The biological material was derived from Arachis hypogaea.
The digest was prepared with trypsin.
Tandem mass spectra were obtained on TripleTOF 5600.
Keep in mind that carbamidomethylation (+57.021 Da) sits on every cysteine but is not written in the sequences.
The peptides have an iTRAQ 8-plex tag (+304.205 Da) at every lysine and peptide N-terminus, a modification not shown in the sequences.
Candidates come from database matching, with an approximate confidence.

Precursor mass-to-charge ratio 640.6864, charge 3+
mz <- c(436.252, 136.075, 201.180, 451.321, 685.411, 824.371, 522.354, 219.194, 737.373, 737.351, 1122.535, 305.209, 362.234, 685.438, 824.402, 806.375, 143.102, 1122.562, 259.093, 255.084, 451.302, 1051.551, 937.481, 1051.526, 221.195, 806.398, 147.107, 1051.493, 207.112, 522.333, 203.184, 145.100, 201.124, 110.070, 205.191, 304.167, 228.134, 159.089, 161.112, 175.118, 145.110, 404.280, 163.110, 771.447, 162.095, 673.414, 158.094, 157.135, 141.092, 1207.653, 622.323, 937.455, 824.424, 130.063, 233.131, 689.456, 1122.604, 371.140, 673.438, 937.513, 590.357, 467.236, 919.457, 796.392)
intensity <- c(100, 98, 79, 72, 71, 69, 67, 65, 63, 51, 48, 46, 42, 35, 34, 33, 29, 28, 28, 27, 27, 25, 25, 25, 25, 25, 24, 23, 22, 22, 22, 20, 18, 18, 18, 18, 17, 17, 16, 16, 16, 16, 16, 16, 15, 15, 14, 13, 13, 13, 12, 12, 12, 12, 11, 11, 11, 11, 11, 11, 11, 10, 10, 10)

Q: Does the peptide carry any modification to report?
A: No, nothing to report.

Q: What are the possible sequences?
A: MWDSLNAIYAK (0.99)

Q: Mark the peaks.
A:
136.075 imm(Y)
159.089 imm(W)
436.252 b1
451.321 y1
522.354 y2
622.323 b2
685.411 y3
737.351 b3
796.392 a4
806.375 b4-H2O
824.402 b4
919.457 b5-H2O
937.481 b5
1051.526 b6
1122.562 b7

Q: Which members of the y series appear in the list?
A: y1, y2 and y3.

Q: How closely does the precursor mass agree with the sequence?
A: Expected m/z 640.6885; deviation -3.3 ppm.